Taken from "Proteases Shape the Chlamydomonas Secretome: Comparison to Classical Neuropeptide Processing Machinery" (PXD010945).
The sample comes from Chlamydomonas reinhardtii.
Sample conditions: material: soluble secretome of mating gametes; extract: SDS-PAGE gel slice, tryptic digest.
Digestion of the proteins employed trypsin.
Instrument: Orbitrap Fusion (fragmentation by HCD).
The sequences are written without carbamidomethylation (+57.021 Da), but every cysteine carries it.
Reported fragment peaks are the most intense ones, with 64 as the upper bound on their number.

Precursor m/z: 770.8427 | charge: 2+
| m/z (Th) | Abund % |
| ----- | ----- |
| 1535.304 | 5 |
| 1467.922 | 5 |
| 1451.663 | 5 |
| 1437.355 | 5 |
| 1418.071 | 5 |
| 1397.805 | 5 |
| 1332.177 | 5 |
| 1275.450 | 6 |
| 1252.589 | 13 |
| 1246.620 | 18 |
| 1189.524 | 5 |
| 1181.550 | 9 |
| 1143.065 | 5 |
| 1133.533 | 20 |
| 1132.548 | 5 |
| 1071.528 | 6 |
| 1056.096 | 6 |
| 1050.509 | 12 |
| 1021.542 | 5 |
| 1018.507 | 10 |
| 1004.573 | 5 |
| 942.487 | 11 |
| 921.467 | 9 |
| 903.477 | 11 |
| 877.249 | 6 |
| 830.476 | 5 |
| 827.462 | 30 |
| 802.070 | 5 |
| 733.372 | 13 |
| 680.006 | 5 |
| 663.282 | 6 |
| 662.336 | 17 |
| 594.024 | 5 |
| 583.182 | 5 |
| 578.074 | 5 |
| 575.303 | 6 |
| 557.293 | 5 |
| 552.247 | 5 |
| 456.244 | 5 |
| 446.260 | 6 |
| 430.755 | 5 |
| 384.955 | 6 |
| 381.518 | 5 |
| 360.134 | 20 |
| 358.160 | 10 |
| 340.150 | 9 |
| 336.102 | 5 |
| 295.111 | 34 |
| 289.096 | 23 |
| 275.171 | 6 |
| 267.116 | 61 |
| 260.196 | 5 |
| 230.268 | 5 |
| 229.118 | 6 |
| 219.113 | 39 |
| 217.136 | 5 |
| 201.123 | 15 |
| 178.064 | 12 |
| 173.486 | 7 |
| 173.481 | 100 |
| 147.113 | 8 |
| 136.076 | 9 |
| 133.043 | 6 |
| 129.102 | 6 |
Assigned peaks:
147.113: y1
921.467: y8
1050.509: y9
1181.550: y10
1252.589: y11
289.096: b2
360.134: b3
129.102: y1-18
201.123: y2-17
133.043: a1
First choice: CQAMEANFEELAK, highly likely, 90%
Chemical formula: C64H101N17O23S2
Monoisotopic mass: 1539.6698 Da
Share of listed intensity explained: 17%
Bond coverage: 5 of 12
Observed mass: 1539.671 Da
Peptide ends: one end was not made by the enzyme
Order taken from the database: C1-Q2, A6-A12